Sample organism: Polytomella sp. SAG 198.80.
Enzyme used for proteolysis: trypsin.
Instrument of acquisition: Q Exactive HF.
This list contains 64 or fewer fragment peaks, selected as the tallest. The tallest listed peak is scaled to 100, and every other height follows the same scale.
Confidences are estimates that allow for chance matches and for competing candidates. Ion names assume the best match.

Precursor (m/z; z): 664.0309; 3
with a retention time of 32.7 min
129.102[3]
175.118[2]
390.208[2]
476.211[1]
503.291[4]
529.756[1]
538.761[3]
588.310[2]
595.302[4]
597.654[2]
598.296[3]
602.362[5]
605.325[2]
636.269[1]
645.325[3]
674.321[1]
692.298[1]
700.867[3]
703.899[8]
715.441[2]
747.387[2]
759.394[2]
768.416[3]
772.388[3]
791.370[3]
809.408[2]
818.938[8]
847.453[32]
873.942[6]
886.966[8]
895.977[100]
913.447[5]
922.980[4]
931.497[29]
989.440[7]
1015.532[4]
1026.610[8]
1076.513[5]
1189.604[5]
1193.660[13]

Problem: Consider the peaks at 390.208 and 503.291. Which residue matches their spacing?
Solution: Observed 113.083, residue mass 113.084, matched to leucine or isoleucine (L/I).

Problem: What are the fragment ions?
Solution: 175.12 [y1], 390.21 [y4], 503.29 [y5], 602.36 [y6], 715.44 [y7], 1193.66 [y11], 703.90 [y13^2], 768.42 [y14^2], 818.94 [y15^2], 847.45 [y16^2], 895.98 [y17^2], 597.65 [y17^3], 931.50 [y18^2], 886.97 [y17-18^2], 922.98 [y18-17^2], 598.30 [internal-PGTEGR]

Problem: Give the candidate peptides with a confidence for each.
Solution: KAPGTEGRPFAYLVLTGGR [secure]